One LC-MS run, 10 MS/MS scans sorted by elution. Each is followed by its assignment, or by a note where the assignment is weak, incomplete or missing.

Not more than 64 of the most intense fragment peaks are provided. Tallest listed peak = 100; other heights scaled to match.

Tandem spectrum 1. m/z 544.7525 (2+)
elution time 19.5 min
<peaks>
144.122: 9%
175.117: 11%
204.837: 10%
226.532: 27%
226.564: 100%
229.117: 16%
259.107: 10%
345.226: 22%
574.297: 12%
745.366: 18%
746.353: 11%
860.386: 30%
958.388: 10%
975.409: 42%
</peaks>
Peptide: IDDNGNDGLR
Chance of being right: 0.99
Identified fragments:
<peaks>
144.122: 9% unknown
175.117: 11% y1
204.837: 10% unknown
226.532: 27% unknown
226.564: 100% unknown
229.117: 16% b2
259.107: 10% unknown
345.226: 22% y3
574.297: 12% y5
745.366: 18% y7
746.353: 11% unknown
860.386: 30% y8
958.388: 10% y9-NH3
975.409: 42% y9
</peaks>

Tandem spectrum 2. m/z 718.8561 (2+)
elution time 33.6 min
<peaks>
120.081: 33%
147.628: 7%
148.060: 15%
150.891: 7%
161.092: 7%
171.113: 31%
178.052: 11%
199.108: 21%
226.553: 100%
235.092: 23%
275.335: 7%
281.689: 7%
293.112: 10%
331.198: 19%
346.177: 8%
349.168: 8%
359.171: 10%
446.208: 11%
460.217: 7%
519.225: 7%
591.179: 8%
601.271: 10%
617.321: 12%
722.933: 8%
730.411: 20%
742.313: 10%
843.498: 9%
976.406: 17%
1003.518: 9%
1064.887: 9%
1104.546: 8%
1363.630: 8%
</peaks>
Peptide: TSSGTC[Carbamidomethyl]LLTNAPSK
Chance of being right: 0.90
Identified fragments:
<peaks>
120.081: 33% unknown
147.628: 7% unknown
148.060: 15% unknown
150.891: 7% unknown
161.092: 7% a2
171.113: 31% unknown
178.052: 11% unknown
199.108: 21% unknown
226.553: 100% unknown
235.092: 23% unknown
275.335: 7% unknown
281.689: 7% unknown
293.112: 10% unknown
331.198: 19% y3
346.177: 8% unknown
349.168: 8% unknown
359.171: 10% unknown
446.208: 11% unknown
460.217: 7% unknown
519.225: 7% unknown
591.179: 8% unknown
601.271: 10% unknown
617.321: 12% y6
722.933: 8% unknown
730.411: 20% y7
742.313: 10% unknown
843.498: 9% y8
976.406: 17% unknown
1003.518: 9% y9
1064.887: 9% unknown
1104.546: 8% unknown
1363.630: 8% unknown
</peaks>

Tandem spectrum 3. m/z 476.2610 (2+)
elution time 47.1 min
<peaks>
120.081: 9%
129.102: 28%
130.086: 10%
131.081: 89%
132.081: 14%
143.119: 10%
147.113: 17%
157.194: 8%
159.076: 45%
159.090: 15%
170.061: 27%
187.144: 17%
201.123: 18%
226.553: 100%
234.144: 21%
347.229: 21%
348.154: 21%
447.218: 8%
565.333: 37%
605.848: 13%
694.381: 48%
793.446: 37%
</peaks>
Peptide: SAVEFALSK
Chance of being right: 0.99
Identified fragments:
<peaks>
120.081: 9% Imm-F
129.102: 28% y1-H2O
130.086: 10% y1-NH3
131.081: 89% a2
132.081: 14% unknown
143.119: 10% unknown
147.113: 17% y1
157.194: 8% unknown
159.076: 45% b2
159.090: 15% unknown
170.061: 27% unknown
187.144: 17% unknown
201.123: 18% y4-NH3^2
226.553: 100% unknown
234.144: 21% y2
347.229: 21% y3
348.154: 21% int EFA
447.218: 8% unknown
565.333: 37% y5
605.848: 13% unknown
694.381: 48% y6
793.446: 37% y7
</peaks>

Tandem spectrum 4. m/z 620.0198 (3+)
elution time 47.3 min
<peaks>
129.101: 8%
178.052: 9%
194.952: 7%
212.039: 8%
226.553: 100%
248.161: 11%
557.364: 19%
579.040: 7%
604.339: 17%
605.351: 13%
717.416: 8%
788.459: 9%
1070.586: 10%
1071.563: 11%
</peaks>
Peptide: NKVVYIAPSNTNPLVTK
Chance of being right: 0.90
Identified fragments:
<peaks>
129.101: 8% y1-H2O
178.052: 9% unknown
194.952: 7% unknown
212.039: 8% unknown
226.553: 100% unknown
248.161: 11% y2
557.364: 19% y5
579.040: 7% unknown
604.339: 17% b5
605.351: 13% unknown
717.416: 8% b6
788.459: 9% b7
1070.586: 10% y10
1071.563: 11% unknown
</peaks>

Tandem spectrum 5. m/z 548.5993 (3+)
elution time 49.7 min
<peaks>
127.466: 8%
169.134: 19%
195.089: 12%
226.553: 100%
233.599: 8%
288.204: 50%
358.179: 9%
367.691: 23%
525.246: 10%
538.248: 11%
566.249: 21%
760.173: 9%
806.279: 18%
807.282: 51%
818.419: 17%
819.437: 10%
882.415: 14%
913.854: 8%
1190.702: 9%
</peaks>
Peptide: GHSFHPVPIM[Oxidation]FC[Carbamidomethyl]AK
Chance of being right: 0.90
Identified fragments:
<peaks>
127.466: 8% unknown
169.134: 19% unknown
195.089: 12% b2
226.553: 100% unknown
233.599: 8% unknown
288.204: 50% unknown
358.179: 9% unknown
367.691: 23% unknown
525.246: 10% y4
538.248: 11% unknown
566.249: 21% b5
760.173: 9% unknown
806.279: 18% unknown
807.282: 51% unknown
818.419: 17% y7-CH4SO
819.437: 10% unknown
882.415: 14% y7
913.854: 8% unknown
1190.702: 9% unknown
</peaks>

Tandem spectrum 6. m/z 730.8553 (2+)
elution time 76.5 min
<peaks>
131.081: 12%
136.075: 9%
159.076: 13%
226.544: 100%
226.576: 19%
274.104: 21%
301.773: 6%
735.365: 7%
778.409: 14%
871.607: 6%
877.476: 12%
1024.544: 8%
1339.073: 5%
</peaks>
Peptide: SADYFVFENGLAK
Chance of being right: 0.90
Identified fragments:
<peaks>
131.081: 12% a2
136.075: 9% Imm-Y
159.076: 13% b2
226.544: 100% unknown
226.576: 19% unknown
274.104: 21% b3
301.773: 6% unknown
735.365: 7% unknown
778.409: 14% y7
871.607: 6% unknown
877.476: 12% y8
1024.544: 8% y9
1339.073: 5% unknown
</peaks>

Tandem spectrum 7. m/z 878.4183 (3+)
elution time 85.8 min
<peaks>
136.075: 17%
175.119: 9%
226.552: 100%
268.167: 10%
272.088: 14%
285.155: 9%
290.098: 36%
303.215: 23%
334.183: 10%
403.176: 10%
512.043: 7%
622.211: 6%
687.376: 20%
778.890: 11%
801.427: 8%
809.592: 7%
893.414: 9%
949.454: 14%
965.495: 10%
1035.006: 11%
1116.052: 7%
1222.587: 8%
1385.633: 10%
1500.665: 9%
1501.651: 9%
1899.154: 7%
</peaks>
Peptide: SSDLYGILNGIDYEEYNPATDKR
Chance of being right: 0.90
Identified fragments:
<peaks>
136.075: 17% Imm-Y
175.119: 9% y1
226.552: 100% unknown
268.167: 10% unknown
272.088: 14% b3-H2O
285.155: 9% int LNG
290.098: 36% b3
303.215: 23% y2
334.183: 10% unknown
403.176: 10% b4
512.043: 7% unknown
622.211: 6% unknown
687.376: 20% y6
778.890: 11% unknown
801.427: 8% y7
809.592: 7% unknown
893.414: 9% unknown
949.454: 14% y16^2
965.495: 10% unknown
1035.006: 11% unknown
1116.052: 7% y19^2
1222.587: 8% y10
1385.633: 10% y11
1500.665: 9% y12
1501.651: 9% unknown
1899.154: 7% unknown
</peaks>

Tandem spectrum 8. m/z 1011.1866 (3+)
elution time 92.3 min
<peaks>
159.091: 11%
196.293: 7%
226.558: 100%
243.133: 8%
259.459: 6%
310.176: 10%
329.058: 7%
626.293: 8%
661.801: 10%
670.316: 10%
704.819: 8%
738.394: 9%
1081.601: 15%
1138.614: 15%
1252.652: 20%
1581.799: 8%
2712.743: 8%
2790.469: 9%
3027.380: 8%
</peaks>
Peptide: WSTDNPKPAGDVALEVVNGPFVDTIVYK
Chance of being right: 0.60
Competing matches: anything else - 0.40
Identified fragments:
<peaks>
159.091: 11% Imm-W
196.293: 7% unknown
226.558: 100% unknown
243.133: 8% unknown
259.459: 6% unknown
310.176: 10% y2
329.058: 7% unknown
626.293: 8% b12-NH3^2
661.801: 10% b13-NH3^2
670.316: 10% b13^2
704.819: 8% unknown
738.394: 9% y6
1081.601: 15% y9
1138.614: 15% y10
1252.652: 20% y11
1581.799: 8% unknown
2712.743: 8% unknown
2790.469: 9% unknown
3027.380: 8% unknown
</peaks>

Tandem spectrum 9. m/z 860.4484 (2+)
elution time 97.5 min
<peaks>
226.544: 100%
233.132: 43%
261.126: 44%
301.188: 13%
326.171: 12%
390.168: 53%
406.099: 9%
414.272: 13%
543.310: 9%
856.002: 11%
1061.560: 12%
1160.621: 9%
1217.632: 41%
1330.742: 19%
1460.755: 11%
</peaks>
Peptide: M[Oxidation]LELGVEEFIELGPK
Chance of being right: 0.99
Identified fragments:
<peaks>
226.544: 100% unknown
233.132: 43% a2
261.126: 44% b2
301.188: 13% y3
326.171: 12% b3-CH4SO
390.168: 53% b3
406.099: 9% unknown
414.272: 13% y4
543.310: 9% y5
856.002: 11% unknown
1061.560: 12% y9
1160.621: 9% y10
1217.632: 41% y11
1330.742: 19% y12
1460.755: 11% unknown
</peaks>

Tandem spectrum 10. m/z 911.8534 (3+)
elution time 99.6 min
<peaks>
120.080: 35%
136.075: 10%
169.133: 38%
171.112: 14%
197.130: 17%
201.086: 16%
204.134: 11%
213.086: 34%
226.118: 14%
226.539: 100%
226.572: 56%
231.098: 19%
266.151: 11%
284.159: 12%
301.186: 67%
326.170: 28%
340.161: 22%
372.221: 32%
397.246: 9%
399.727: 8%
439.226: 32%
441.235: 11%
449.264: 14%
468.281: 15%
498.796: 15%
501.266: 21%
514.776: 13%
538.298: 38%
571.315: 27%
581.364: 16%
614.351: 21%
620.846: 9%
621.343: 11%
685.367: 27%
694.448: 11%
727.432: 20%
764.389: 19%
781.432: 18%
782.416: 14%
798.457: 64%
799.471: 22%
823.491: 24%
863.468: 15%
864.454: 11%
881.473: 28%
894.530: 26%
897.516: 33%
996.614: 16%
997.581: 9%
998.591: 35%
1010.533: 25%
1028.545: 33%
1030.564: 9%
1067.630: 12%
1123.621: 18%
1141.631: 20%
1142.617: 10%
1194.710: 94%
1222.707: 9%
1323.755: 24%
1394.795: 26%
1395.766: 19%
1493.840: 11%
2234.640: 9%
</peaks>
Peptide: ETIPQNVVFIVVAEPVSLALLEAPGK
Chance of being right: 0.99
Identified fragments:
<peaks>
120.080: 35% Imm-F
136.075: 10% unknown
169.133: 38% int PV-CO
171.112: 14% int VA
197.130: 17% int PV
201.086: 16% int AE
204.134: 11% y2
213.086: 34% b2-H2O
226.118: 14% int PQ
226.539: 100% unknown
226.572: 56% unknown
231.098: 19% b2
266.151: 11% unknown
284.159: 12% y3-NH3
301.186: 67% y3
326.170: 28% b3-H2O
340.161: 22% int PQN
372.221: 32% y4
397.246: 9% int PVSL
399.727: 8% unknown
439.226: 32% unknown
441.235: 11% b4
449.264: 14% unknown
468.281: 15% int PVSLA
498.796: 15% unknown
501.266: 21% y5
514.776: 13% unknown
538.298: 38% int PQNVV
571.315: 27% unknown
581.364: 16% int PVSLAL
614.351: 21% y6
620.846: 9% unknown
621.343: 11% unknown
685.367: 27% int PQNVVF
694.448: 11% unknown
727.432: 20% y7
764.389: 19% b7-H2O
781.432: 18% unknown
782.416: 14% b7
798.457: 64% unknown
799.471: 22% unknown
823.491: 24% unknown
863.468: 15% b8-H2O
864.454: 11% b8-NH3
881.473: 28% b8
894.530: 26% y9-NH3
897.516: 33% unknown
996.614: 16% unknown
997.581: 9% unknown
998.591: 35% y10
1010.533: 25% b9-H2O
1028.545: 33% b9
1030.564: 9% unknown
1067.630: 12% unknown
1123.621: 18% b10-H2O
1141.631: 20% b10
1142.617: 10% unknown
1194.710: 94% y12
1222.707: 9% unknown
1323.755: 24% y13
1394.795: 26% y14
1395.766: 19% unknown
1493.840: 11% y15
2234.640: 9% unknown
</peaks>

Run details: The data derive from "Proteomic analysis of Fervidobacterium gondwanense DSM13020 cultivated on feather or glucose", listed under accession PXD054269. The sample was sourced from Fervidobacterium gondwanense DSM 13020. Peptides were produced with trypsin as the protease. Spectrometer: Orbitrap Exploris 480.